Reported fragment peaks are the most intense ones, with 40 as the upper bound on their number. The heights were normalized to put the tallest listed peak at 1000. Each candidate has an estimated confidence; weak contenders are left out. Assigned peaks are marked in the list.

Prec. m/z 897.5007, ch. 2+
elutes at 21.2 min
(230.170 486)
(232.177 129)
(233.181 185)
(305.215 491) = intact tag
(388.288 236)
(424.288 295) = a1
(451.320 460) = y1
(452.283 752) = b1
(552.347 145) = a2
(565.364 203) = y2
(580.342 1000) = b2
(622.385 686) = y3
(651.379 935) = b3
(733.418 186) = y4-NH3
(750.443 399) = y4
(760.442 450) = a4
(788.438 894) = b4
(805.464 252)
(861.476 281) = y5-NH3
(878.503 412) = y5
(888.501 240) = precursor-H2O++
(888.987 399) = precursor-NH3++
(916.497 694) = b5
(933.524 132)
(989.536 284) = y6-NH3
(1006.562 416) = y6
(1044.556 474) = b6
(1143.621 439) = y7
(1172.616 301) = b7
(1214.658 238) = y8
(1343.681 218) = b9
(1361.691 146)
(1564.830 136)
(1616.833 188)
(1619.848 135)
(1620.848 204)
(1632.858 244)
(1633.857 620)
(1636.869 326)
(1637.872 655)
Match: [TMTpro]-FQAHQQQGNK[TMTpro]
Confidence: 99%
Modifications: a TMTpro tag on the N-terminus and a TMTpro tag on K10
Elemental formula: C66[13C]14H126N20[15N]4O22
Monoisotopic mass: 1792.9830 Da
Error: +2.2 ppm
Backbone bonds with an ion: 9 of 9
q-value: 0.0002
Source protein: Guanine nucleotide-exchange factor SEC12 (PREB, Q9HCU5)
Location: 95-104
Species: Homo sapiens
Precursor neutral mass: 1792.987 Da
Residues whose order the peaks leave open: none

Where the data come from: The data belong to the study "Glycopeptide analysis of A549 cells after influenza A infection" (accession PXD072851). The sample: organism: Homo sapiens; influenza A virus; strain: A549; material: cells; fraction: F13. Peptides were generated by digestion with trypsin. The experiment used HCD for fragmentation.